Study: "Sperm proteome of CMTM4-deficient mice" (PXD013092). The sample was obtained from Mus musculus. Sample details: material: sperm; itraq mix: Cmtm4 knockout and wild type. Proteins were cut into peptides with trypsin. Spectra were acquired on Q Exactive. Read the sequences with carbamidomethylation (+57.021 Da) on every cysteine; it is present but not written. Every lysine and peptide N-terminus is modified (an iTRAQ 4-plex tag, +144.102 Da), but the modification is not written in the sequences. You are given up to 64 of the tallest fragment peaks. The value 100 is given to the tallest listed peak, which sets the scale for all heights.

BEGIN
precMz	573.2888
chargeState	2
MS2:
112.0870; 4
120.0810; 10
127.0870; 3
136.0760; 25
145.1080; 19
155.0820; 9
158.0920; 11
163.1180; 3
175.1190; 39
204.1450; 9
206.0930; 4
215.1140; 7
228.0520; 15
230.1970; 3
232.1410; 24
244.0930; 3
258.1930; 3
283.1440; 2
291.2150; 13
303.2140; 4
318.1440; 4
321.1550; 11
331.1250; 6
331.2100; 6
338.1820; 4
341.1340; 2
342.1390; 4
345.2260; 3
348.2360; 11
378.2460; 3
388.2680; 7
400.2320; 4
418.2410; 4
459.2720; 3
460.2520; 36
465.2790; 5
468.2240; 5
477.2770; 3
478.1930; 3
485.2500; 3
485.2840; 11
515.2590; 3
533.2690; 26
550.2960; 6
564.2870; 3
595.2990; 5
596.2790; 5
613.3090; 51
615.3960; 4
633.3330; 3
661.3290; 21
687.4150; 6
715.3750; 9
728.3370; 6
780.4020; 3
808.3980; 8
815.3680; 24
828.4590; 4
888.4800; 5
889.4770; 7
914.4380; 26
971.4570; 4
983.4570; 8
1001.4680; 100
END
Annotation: 175.12 is y1 +R, 338.18 is y2 +Y, 485.25 is y3 +F, 613.31 is y4 +Q, 728.34 is y5 +D, 815.37 is y6 +S, 914.44 is y7 +V, 232.14 is b1 +S, 331.21 is b2 +V, 418.24 is b3 +S, 533.27 is b4 +D, 661.33 is b5 +Q, 808.40 is b6 +F, 971.46 is b7 +Y, 158.09 is y1-NH3, 321.16 is y2-NH3, 468.22 is y3-NH3, 595.30 is y4-H2O, 596.28 is y4-NH3, 400.23 is b3-H2O, 515.26 is b4-H2O, 204.15 is a1, 303.21 is a2, 633.33 is a5, 780.40 is a6, 564.29 is parent-H2O^2+, 244.09 is internal-DQ, 331.13 is internal-SDQ, 478.19 is internal-SDQF, 112.09 is immonium R-NH3, 120.08 is immonium F, 136.08 is immonium Y, 145.11 is cleaved tag
Proposed sequence: SVSDQFYR (0.99)
PTMs: only the fixed ones; Formula: C48[13C]3H76N13[15N]O16; Calculated monoisotopic mass: 1144.5635 Da; Error: -0.4 ppm; Explained intensity: 56%; Cleavages seen: 7 of 7; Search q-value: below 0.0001; Protein: Eukaryotic translation initiation factor 5 (Eif5, P59325); Observed mass: 1144.563 Da; Order taken from the database: none